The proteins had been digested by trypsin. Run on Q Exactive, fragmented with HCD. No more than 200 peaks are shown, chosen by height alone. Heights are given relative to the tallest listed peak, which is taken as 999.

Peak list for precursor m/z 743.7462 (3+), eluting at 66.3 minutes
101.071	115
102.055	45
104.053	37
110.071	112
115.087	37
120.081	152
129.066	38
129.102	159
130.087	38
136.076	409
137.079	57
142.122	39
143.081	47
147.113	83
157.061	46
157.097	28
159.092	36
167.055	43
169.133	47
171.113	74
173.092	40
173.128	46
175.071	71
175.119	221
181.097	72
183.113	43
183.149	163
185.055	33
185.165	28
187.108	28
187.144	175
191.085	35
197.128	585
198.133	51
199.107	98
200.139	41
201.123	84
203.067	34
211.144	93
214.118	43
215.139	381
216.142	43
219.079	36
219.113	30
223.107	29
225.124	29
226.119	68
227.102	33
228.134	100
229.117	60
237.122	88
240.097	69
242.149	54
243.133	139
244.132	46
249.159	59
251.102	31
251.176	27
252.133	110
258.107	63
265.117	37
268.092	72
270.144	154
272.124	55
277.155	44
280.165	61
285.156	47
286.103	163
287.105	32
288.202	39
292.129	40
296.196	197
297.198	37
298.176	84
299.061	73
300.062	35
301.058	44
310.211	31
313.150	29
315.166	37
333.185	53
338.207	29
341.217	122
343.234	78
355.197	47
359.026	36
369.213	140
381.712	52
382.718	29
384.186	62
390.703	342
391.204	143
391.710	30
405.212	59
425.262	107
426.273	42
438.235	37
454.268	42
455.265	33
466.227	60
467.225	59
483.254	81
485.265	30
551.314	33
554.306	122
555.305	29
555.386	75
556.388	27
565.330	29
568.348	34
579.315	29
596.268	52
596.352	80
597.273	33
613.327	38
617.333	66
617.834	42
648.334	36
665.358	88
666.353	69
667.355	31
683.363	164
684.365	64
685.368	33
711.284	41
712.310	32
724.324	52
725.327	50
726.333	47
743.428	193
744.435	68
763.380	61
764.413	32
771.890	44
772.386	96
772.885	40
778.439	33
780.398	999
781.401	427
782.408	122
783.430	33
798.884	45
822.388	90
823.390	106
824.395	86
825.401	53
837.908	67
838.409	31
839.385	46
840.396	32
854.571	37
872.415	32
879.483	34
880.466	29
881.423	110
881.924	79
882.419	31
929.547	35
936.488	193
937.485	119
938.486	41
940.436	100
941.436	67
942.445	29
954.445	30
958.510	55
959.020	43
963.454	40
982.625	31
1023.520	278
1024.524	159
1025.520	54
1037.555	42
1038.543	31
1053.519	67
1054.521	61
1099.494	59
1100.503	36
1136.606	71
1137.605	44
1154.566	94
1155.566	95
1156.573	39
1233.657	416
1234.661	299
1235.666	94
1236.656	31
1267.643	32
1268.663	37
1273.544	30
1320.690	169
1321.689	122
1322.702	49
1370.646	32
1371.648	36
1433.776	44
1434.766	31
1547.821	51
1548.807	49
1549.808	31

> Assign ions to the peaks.
102.055 [imm. E], 110.071 [imm. H], 129.102 [GV-CO internal], 157.097 [GV internal], 171.113 [AV internal], 173.092 [TA internal], 173.128 [TV-CO internal], 175.119 [y1], 181.097 [PT-H2O internal], 183.113 [TV-H2O internal], 183.149 [PI-CO internal], 187.144 [a2], 197.128 [b2-H2O], 198.133 [b2-H2O 13C], 199.107 [PT internal], 200.139 [NL-CO internal], 201.123 [TV internal], 211.144 [PI internal], 214.118 [VN internal], 215.139 [b2], 216.142 [b2 13C], 227.102 [PE internal], 228.134 [NL internal], 252.133 [PTA-H2O internal], 270.144 [PTA internal], 280.165 [TVP-H2O internal], 285.156 [AVN internal], 288.202 [y2], 296.196 [b3-H2O], 297.198 [b3-H2O 13C], 298.176 [TVP internal], 315.166 [NLS internal], 355.197 [PISG internal], 369.213 [VPTA internal], 390.703 [y6++], 391.204 [y6++ 13C], 425.262 [y3], 454.268 [PISGV internal], 483.254 [PTAVN internal], 554.306 [y4], 555.305 [y4 13C], 565.330 [b6-H2O], 617.333 [y11++], 617.834 [y11++ 13C], 763.380 [y6-NH3], 778.439 [b8-H2O], 780.398 [y6], 781.401 [y6 13C], 782.408 [y6 13C2], 936.488 [y8], 937.485 [y8 13C], 938.486 [y8 13C2], 958.510 [y18++], 959.020 [y18++ 13C], 1023.520 [y9], 1024.524 [y9 13C], 1025.520 [y9 13C2], 1136.606 [y10], 1137.605 [y10 13C], 1233.657 [y11], 1234.661 [y11 13C], 1235.666 [y11 13C2], 1320.690 [y12], 1321.689 [y12 13C], 1322.702 [y12 13C2], 1433.776 [y13], 1547.821 [y14]

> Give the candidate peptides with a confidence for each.
ITVPTAVNLSPISGVPEEHIR
Reliability: confident
Alternative assignments: -

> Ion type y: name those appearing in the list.
y1, y2, y3, y4, y6, y8, y9, y10, y11, y12, y13, y14 and y18.